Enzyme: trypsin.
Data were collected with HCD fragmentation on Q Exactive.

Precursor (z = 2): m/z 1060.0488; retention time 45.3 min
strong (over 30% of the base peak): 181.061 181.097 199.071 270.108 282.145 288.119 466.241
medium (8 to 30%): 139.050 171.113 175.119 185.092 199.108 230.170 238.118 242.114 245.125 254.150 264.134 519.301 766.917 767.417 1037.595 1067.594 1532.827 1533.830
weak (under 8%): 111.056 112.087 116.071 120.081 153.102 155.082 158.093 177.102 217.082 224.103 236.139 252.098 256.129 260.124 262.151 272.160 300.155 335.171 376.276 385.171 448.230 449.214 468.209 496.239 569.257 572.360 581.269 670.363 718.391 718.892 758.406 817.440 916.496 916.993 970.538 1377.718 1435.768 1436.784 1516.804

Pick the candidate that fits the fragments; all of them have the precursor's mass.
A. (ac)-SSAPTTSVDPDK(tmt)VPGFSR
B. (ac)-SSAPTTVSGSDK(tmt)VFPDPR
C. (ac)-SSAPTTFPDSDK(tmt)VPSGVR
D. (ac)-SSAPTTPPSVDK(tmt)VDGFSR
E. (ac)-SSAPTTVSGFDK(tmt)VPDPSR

Option: D; peptide: (ac)-SSAPTTPPSVDK(tmt)VDGFSR. A count of matched b and y ions gives 10 for A, 8 for B, 8 for C, 14 for D and 10 for E.

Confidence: 99%
Assignments: 112.087 -> Imm-R-NH3; 120.081 -> Imm-F; 158.093 -> y1-NH3; 171.113 -> int(PT-CO); 175.119 -> y1; 181.097 -> int(PT-H2O); 185.092 -> int(PS); 199.071 -> b2-H2O; 199.108 -> int(PT); 217.082 -> b2; 230.170 -> intact tag; 238.118 -> int(SAP-H2O); 245.125 -> y2-NH3; 256.129 -> int(SAP); 260.124 -> a3; 262.151 -> y2; 264.134 -> int(PPS-H2O); 270.108 -> b3-H2O; 282.145 -> int(PPS); 288.119 -> b3; 300.155 -> int(PTT); 385.171 -> b4; 448.230 -> y4-H2O; 449.214 -> y4-NH3; 466.241 -> y4; 468.209 -> b5-H2O; 496.239 -> int(PPSVD); 569.257 -> b6-H2O; 572.360 -> int(VDK(tmt)); 581.269 -> y5; 718.391 -> y11²⁺; 758.406 -> y12-NH3²⁺; 766.917 -> y12²⁺; 767.417 -> y12²⁺ 13C; 817.440 -> y13²⁺; 916.496 -> y15²⁺; 916.993 -> y15²⁺ 13C; 1037.595 -> y7; 1435.768 -> y11; 1436.784 -> y11 13C; 1532.827 -> y12; 1533.830 -> y12 13C